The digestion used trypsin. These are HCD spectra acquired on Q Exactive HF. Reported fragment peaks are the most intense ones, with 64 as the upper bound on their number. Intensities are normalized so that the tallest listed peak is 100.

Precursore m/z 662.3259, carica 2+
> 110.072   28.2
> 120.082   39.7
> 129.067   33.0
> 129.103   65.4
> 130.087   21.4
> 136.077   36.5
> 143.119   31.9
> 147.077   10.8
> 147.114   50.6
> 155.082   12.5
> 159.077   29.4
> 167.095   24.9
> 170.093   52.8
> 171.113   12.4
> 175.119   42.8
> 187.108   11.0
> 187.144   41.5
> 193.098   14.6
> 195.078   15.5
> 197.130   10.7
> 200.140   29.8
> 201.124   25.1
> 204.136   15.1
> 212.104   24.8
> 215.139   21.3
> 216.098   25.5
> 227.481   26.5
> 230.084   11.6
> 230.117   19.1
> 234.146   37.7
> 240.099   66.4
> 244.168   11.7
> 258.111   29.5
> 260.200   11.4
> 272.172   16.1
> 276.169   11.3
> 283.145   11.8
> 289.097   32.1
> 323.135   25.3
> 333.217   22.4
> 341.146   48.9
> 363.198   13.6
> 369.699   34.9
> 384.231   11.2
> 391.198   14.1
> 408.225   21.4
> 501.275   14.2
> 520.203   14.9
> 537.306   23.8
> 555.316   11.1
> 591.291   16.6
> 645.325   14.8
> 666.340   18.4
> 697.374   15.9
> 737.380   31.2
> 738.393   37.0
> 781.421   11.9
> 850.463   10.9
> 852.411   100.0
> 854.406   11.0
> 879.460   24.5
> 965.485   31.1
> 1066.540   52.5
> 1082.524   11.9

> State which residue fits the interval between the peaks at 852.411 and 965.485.
Observed difference: 113.074. Matching residue: leucine or isoleucine (L/I). Residue mass: 113.084.

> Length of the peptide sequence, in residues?
12 residues in total.

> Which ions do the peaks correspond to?
y1 +K (147.114) | y2 +S (234.146) | y3 +V (333.217) | y5 +GF (537.306) | y6 +E (666.340) | y7 +A (737.380) | y8 +D (852.411) | y9 +I (965.485) | y10 +T (1066.540) | b2 +EQ (258.111) | y1-H2O (129.103) | y1-NH3 (130.087) | b2-H2O (240.099) | b3-H2O (341.146) | a2 (230.117) | internal GFVS (391.198) | F immonium (120.082)

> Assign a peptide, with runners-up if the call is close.
EQTIDAEGFVSK
Certainty: 99%

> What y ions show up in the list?
y1, y2, y3, y5, y6, y7, y8, y9 and y10.

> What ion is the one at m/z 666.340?
At m/z 666.340: y6, corresponding to the last 6 residues (EGFVSK), charge 1+.